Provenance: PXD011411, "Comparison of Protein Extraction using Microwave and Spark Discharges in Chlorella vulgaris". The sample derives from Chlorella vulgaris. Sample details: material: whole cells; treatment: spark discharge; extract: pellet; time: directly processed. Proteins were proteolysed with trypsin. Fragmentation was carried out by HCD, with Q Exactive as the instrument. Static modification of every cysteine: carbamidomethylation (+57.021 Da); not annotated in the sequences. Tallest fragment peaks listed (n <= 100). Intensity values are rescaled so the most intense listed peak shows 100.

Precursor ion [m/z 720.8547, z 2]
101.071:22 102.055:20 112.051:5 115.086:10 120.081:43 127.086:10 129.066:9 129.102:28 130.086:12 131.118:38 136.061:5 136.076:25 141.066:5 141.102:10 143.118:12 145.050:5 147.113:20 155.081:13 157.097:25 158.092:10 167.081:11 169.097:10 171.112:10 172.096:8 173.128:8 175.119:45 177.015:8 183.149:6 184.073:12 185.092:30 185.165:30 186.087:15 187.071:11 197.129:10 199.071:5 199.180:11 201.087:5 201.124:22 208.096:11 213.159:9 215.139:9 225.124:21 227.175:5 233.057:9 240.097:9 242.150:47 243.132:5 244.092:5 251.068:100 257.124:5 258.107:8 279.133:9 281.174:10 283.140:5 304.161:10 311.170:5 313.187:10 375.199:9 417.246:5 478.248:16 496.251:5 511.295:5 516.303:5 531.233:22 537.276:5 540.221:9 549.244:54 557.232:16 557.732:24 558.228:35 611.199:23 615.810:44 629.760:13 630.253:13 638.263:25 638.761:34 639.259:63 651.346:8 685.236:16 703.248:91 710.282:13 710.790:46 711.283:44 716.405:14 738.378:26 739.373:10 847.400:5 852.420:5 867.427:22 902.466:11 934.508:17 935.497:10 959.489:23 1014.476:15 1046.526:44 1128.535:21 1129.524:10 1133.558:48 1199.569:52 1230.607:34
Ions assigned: 1199.569 is y10, 242.150 is b2, 175.119 is y1, 120.081 is imm F, 738.378 is y6, 136.076 is imm Y, 101.071 is imm Q, 867.427 is y7, 225.124 is b2-NH3, 1128.535 is y9, 102.055 is imm E, 313.187 is b3, 304.161 is y2, 158.092 is y1-NH3, 375.199 is y3, 651.346 is y5
Top candidate: LQANFESYLAER
Reliability: high
Next best: -
Modified residues: none; Formula: C64H97N17O21; Explained intensity: 21%; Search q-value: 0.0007; Source protein: Mitochondrial glycoprotein (D9Q98_009419, A0A9D4TF61); Position in protein: 192-203; Organism: Chlorella vulgaris